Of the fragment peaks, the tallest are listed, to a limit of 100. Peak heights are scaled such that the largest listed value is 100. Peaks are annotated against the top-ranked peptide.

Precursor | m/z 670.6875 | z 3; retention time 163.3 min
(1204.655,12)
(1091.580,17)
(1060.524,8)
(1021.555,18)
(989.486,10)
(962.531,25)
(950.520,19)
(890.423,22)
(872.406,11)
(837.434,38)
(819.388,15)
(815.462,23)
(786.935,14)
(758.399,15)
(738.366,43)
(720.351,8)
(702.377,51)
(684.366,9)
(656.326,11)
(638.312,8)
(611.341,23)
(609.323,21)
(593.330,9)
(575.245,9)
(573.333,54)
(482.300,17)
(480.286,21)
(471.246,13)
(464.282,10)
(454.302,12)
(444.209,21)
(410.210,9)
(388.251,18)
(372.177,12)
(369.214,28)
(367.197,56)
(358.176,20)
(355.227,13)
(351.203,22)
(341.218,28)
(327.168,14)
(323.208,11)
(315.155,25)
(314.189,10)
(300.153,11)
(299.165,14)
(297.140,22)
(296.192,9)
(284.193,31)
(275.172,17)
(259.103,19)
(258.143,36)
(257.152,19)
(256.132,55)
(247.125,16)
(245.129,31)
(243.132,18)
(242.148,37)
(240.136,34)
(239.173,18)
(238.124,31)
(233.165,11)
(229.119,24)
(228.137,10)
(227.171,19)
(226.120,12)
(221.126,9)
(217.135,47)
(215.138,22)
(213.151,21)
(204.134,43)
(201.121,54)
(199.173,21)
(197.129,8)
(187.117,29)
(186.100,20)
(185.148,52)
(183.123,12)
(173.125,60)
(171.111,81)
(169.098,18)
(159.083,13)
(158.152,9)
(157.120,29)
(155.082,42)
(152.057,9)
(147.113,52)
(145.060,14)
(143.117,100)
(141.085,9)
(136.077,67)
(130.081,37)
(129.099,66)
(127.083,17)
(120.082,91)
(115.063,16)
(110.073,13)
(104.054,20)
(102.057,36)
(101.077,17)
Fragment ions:
147.113: y1+ +K
204.134: y2+ +G
367.197: y3+ +Y
480.286: y4+ +L
609.323: y5+ +E
738.366: y6+ +E
837.434: y7+ +V
950.520: y8+ +L
1021.555: y9+ +A
155.082: b2+ +GP
226.120: b3+ +A
327.168: b4+ +T
656.326: b7+ +SIE
819.388: b8+ +Y
890.423: b9+ +A
989.486: b10+ +V
1060.524: b11+ +A
720.351: y6-H2O+
638.312: b7-H2O+
872.406: b9-H2O+
242.148: internal-AVA
372.177: internal-EEL
471.246: internal-LVEE
136.077: Imm-Y
Peptide: GPATSIEYAVALVEELYGK 99%
Modifications: none | Formula: C92H144N20O30 | Theoretical neutral mass: 2009.0357 Da | Backbone bonds with an ion: 15 of 18 | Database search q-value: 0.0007 | Observed mass: 2009.041 Da

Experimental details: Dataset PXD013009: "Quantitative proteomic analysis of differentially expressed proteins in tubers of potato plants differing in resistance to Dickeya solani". The sample material stems from Solanum tuberosum. Experimental condition: material: tuber tissue. Cleavage enzyme: trypsin. Acquisition was done on Q Exactive.